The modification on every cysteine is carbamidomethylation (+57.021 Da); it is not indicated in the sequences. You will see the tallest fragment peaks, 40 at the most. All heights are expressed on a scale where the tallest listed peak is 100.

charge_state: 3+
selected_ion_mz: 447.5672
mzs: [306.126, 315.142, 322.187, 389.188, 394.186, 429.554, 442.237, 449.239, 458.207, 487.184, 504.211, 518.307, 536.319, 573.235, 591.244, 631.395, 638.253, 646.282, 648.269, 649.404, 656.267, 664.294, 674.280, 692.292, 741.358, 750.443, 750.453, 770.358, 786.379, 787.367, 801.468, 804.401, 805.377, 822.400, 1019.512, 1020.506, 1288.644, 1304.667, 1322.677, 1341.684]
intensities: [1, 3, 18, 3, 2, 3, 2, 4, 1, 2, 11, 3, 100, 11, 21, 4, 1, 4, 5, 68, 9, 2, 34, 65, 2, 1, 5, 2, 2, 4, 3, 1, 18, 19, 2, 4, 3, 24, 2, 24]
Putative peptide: KMEDSTLK[+86.0368]FR (prob. 90%)
Modifications: hydroxyisobutyrylation on K8 | Molecular formula: C58H97N15O19S | Precursor mass error: -0.6 ppm | Share of listed intensity explained: 75% | Protein: Sulfotransferase 1 family member D1 (Sult1d1, Q3UZZ6) | Protein positions: 283-292 | Species: Mus musculus | Observed mass: 1339.680 Da | Order not fixed by the main ion series: K1-E3, F9-R10
Peak assignments: 322.187 [y2], 389.188 [b3], 394.186 [b7-H2O++], 487.184 [b4-NH3], 504.211 [b4], 518.307 [y3-H2O], 536.319 [y3], 573.235 [b5-H2O], 591.244 [b5], 631.395 [y4-H2O], 649.404 [y4], 664.294 [a6], 674.280 [b6-H2O], 692.292 [b6], 750.453 [y5], 787.367 [b7-H2O], 805.377 [b7], 1019.512 [b8]

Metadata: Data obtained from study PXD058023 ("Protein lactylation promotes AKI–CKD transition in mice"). Sample source (organism): Mus musculus. The sample: material: kidney. The sample was digested using trypsin. The instrument in this experiment was timsTOF Pro. The peak lists were processed by MaxQuant, which moves fragments of known charge to their 1+ m/z.